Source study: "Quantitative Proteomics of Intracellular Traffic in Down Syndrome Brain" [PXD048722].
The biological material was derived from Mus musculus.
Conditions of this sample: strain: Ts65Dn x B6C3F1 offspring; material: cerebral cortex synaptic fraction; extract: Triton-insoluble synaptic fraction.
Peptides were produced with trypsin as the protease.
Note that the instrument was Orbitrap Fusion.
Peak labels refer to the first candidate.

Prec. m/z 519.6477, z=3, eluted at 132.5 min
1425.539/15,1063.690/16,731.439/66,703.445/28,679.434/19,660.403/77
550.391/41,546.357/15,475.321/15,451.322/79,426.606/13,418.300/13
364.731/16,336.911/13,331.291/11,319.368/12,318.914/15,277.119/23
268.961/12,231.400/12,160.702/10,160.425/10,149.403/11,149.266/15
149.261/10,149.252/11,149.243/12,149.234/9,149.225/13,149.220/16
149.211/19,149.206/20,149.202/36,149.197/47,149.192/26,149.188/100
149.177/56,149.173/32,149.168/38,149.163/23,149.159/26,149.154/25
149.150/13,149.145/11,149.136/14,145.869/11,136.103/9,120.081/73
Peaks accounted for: {"451.32": "y1+", "660.40": "b5+", "120.08": "imm F", "731.44": "b6+", "550.39": "y2+", "703.45": "a6+", "679.43": "y3+", "475.32": "b2+", "546.36": "b3+", "418.30": "b1+"}
Possible identities:
#1 [TMTpro]-LGAGGAFEVK[TMTpro]: 0.99
Modifications: a TMTpro tag on the N-terminus and a TMTpro tag on K10 | Chemical formula: C59[13C]14H119N13[15N]4O19 | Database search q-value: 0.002 | Protein match: Microtubule-associated serine/threonine-protein kinase 1 (Mast1, Q9R1L5) | Organism: Mus musculus | Residues whose order the peaks leave open: none